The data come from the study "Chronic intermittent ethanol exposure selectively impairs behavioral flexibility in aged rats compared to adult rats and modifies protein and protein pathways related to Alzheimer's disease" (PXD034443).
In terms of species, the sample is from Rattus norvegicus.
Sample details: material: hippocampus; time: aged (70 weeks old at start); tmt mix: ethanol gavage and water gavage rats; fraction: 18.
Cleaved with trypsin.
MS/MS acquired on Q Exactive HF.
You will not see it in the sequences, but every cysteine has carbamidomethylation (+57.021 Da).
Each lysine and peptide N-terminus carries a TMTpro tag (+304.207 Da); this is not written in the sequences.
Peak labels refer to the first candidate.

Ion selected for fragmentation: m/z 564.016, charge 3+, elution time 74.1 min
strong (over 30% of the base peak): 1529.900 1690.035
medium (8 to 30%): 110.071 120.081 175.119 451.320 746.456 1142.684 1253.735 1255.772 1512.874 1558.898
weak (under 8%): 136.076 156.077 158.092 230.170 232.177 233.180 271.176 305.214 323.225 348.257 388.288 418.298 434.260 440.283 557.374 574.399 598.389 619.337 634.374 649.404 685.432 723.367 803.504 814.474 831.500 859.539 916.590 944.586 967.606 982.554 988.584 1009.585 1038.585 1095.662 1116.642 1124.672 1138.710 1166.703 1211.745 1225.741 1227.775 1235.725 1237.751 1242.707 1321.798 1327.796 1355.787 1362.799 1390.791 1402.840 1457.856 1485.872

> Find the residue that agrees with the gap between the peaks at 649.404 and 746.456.
For a gap of 97.052, the match is proline (P), with residue mass 97.053.

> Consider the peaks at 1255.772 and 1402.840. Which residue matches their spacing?
A gap of 147.068 fits phenylalanine (F), residue mass 147.068.

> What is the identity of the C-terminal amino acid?
Arginine, symbol R.

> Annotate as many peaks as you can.
175.119	y1
649.404	y5
746.456	y6
859.539	y7
988.584	y8
1116.642	y9
418.298	b1
574.399	b2
831.500	b4
944.586	b5
1142.684	b7
1255.772	b8
1402.840	b9
158.092	y1-NH3
271.176	y2-NH3
557.374	b2-NH3
685.432	b3-NH3
814.474	b4-NH3
1124.672	b7-H2O
1237.751	b8-H2O
803.504	a4
916.590	a5
1227.775	a8
1690.035	parent
120.081	immonium F
305.214	tag ion

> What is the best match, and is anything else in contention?
LRQELPTLFLR, almost certain, 99%

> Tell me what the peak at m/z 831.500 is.
m/z 831.500: b4, the first 4 residues (LRQE), charge 1+.